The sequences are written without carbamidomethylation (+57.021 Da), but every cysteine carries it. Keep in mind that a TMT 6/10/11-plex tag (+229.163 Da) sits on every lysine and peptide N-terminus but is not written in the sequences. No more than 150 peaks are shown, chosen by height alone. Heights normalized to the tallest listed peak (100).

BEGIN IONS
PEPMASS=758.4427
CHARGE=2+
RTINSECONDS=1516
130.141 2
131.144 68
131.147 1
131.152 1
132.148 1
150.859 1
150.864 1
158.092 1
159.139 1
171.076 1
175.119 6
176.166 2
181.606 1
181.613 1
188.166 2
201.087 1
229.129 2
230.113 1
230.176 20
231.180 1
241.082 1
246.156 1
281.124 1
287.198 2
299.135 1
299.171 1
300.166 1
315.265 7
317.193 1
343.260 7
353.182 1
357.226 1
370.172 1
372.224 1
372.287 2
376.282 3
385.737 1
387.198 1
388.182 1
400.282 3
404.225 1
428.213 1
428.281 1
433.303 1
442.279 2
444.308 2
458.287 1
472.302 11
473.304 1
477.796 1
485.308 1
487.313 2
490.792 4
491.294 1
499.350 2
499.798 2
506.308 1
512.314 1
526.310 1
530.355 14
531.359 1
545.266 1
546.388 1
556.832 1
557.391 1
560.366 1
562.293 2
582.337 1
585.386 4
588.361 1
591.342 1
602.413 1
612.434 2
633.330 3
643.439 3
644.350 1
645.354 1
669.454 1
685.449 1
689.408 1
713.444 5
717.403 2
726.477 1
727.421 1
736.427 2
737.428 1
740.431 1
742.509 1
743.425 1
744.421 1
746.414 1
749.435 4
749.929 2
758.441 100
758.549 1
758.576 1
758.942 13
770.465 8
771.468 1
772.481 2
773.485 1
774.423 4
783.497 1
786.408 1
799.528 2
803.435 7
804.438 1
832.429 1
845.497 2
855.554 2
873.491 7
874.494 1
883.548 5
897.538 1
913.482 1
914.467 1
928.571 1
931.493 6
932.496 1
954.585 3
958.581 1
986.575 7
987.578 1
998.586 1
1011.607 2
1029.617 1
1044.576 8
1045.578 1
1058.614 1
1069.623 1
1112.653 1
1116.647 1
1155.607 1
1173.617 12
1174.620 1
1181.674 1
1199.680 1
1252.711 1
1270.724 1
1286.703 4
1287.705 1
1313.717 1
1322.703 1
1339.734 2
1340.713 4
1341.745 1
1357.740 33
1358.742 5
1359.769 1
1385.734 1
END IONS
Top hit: IELQGIAGTSAAR
Est. probability: 0.99
Chemical formula: C62[13C]4H115N18[15N]O21 | Calculated mass: 1514.8619 Da | Precursor mass error: +5.9 ppm | Intensity explained: 62% | Taxon: Escherichia coli | Observed mass: 1514.871 Da | Cleavage: one end was not made by the enzyme | Order not shown by the fragments: none
Fragment ions: 130.141 (tag reporter), 131.144 (tag reporter), 131.147 (tag reporter), 132.148 (tag reporter isotope), 158.092 (y1-NH3+), 175.119 (y1+), 229.129 (y2-NH3+), 230.113 (internal AGT), 246.156 (y2+), 299.171 (internal LQG), 300.166 (y3-NH3+), 315.265 (a1+), 317.193 (y3+), 343.260 (b1+), 387.198 (y4-NH3+), 404.225 (y4+), 428.213 (internal ELQG), 444.308 (a2+), 472.302 (b2+), 473.304 (b2+ isotope), 545.266 (y6-NH3+), 557.391 (a3+), 562.293 (y6+), 585.386 (b3+), 633.330 (y7+), 685.449 (a4+), 713.444 (b4+), 746.414 (y8+), 749.435 (prec-H2O++), 758.441 (prec++), 758.942 (prec++ isotope), 770.465 (b5+), 771.468 (b5+ isotope), 786.408 (y9-NH3+), 803.435 (y9+), 804.438 (y9+ isotope), 855.554 (a6+), 883.548 (b6+), 913.482 (y10-H2O+), 914.467 (y10-NH3+), 931.493 (y10+), 932.496 (y10+ isotope), 954.585 (b7+), 1011.607 (b8+), 1044.576 (y11+), 1045.578 (y11+ isotope), 1112.653 (b9+), 1155.607 (y12-H2O+), 1173.617 (y12+), 1174.620 (y12+ isotope), 1181.674 (b10-H2O+), 1199.680 (b10+), 1252.711 (b11-H2O+), 1270.724 (b11+), 1341.745 (b12+)

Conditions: The analysed material came from Escherichia coli. Sample details: strain: DH5-alpha; material: cell lysate digest; medium: LB broth. Protease: trypsin. Precursors were fragmented using HCD; instrument: Orbitrap Fusion.